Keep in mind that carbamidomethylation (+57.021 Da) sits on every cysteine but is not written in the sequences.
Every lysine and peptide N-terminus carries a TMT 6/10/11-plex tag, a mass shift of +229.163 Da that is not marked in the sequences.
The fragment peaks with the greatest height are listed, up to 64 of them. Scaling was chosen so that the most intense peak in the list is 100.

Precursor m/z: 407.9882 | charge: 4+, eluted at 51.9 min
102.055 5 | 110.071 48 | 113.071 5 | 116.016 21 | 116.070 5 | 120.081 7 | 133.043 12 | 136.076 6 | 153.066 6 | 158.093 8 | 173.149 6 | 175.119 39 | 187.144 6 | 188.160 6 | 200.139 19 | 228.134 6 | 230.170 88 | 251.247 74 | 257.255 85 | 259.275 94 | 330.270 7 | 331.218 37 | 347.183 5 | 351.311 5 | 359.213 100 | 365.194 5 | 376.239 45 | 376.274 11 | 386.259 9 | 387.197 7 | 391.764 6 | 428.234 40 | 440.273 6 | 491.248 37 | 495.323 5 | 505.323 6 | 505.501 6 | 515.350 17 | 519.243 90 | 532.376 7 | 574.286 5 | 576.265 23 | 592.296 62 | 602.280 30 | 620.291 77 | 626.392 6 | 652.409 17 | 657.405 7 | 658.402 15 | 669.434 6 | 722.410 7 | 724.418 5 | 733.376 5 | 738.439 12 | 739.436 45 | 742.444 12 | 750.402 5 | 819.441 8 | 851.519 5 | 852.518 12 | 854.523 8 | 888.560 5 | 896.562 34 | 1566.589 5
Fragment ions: 175.119 y_1, 532.376 y_2, 669.434 y_3, 391.764 y_4 2+, 896.562 y_5, 505.323 y_6 2+, 359.213 b_1, 519.243 b_2, 620.291 b_3, 733.376 b_4, 158.093 y_1-NH3, 515.350 y_2-NH3, 652.409 y_3-NH3, 440.273 y_5-NH3 2+, 602.280 b_3-H2O, 331.218 a_1, 491.248 a_2, 592.296 a_3, 200.139 internal IN-CO, 228.134 internal IN, 365.194 internal NIH, 495.323 internal HK, 102.055 imm E, 110.071 imm H, 133.043 imm C(cam), 230.170 intact tag
Peptide call: ECTINIHKR
Confidence: 0.99
Modifications: only the fixed ones
Theoretical neutral mass: 1627.9234 Da
Share of listed intensity explained: 55%
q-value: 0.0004
Residues the ladder does not order: none

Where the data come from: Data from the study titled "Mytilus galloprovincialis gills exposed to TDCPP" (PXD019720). Sample origin: Mytilus galloprovincialis. Recorded for this sample: run type: fraction series; material: gills; mixed conditions: control, solvent control (acetone) and TDCPP 10 µg/L at 7 and 28 days; extract: high pH reversed-phase peptide fraction; fraction: fraction 5. Enzymatic digestion was performed using trypsin. Run on LTQ Orbitrap Elite.